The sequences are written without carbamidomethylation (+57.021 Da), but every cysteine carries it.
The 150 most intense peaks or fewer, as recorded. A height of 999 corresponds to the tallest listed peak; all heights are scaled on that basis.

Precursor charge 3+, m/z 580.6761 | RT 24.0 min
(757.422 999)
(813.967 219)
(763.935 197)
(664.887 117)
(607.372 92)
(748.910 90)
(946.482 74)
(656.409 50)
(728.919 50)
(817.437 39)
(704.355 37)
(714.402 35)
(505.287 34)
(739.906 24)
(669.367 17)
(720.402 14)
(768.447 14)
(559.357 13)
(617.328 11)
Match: IIGQDEAVKAISRAIR
Match confidence: probable
Formula: C75H134N24O23
Monoisotopic mass: 1739.0054 Da
Intensity explained: 76%
Backbone bonds with an ion: 5 of 15
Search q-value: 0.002
From protein: Chaperone protein ClpC1, chloroplastic (CLPC1, Q9FI56)
Position in protein: 610-625
Measured neutral mass: 1739.006 Da
Residues the ladder does not order: E6-R16
Peak identities:
y14 3+ 505.287
y11 2+ 607.372
y12 2+ 664.887
y13-NH3 2+ 720.402
y13 2+ 728.919
y14-NH3 2+ 748.910
y14 2+ 757.422
y15 2+ 813.967

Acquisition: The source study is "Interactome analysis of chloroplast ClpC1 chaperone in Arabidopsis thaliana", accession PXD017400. Sample: Arabidopsis thaliana. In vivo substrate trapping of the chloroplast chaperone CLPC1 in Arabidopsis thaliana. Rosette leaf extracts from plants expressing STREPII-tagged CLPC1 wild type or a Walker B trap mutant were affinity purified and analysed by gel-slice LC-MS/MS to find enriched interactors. Sample conditions: material: rosette leaf, StrepTactin affinity eluate. Enzymatic digestion was performed using trypsin. The spectra were recorded on Q Exactive.